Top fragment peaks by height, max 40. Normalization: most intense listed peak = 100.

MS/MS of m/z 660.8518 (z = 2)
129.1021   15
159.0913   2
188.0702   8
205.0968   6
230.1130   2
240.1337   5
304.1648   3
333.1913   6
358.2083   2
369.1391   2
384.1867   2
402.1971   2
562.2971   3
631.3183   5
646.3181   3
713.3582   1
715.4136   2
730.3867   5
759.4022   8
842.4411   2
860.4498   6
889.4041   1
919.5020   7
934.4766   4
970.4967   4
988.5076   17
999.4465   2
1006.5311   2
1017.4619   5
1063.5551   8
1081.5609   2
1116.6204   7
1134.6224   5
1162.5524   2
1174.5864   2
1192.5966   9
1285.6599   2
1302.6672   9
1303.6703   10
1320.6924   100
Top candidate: KEGSPFLTQKW
Reliability: 0.99
Modified residues: none; Precursor mass error: +1.3 ppm; Share of listed intensity explained: 69%; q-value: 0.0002; Protein match: F-box/LRR-repeat protein 6 (FBXL6, Q8N531); Residues: 428-438; Organism: Homo sapiens; Residues the ladder does not order: P5-F6
Fragment ions:
159.0913: imm W
205.0968: y1
240.1337: b2-H2O
333.1913: y2
358.2083: int. TQK
384.1867: b4-H2O
402.1971: b4
562.2971: y4
646.3181: b6
715.4136: int. PFLTQK
759.4022: b7
842.4411: b8-H2O
860.4498: b8
919.5020: y7
970.4967: b9-H2O
988.5076: b9
1006.5311: y8
1063.5551: y9
1174.5864: y10-H2O
1192.5966: y10
1320.6924: parent

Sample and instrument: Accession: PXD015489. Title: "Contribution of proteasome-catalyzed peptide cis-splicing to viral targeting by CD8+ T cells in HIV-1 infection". Species of origin: Homo sapiens. Cells lysed, HLA-I complexes immunoprecipitated with W6/32, peptides acid-eluted, RP-HPLC fractionated (odd/even pools without beta2-microglobulin), label-free LC-MS/MS on Orbitrap Fusion Lumos with de novo sequencing. Sample details: strain: C8166; material: T cell line cells; treatment: uninfected; extract: HLA class I-bound peptides (W6/32 immunoprecipitation). Digestion: none; peptides measured without protease treatment. What were the spectra measured on? Orbitrap Fusion Lumos.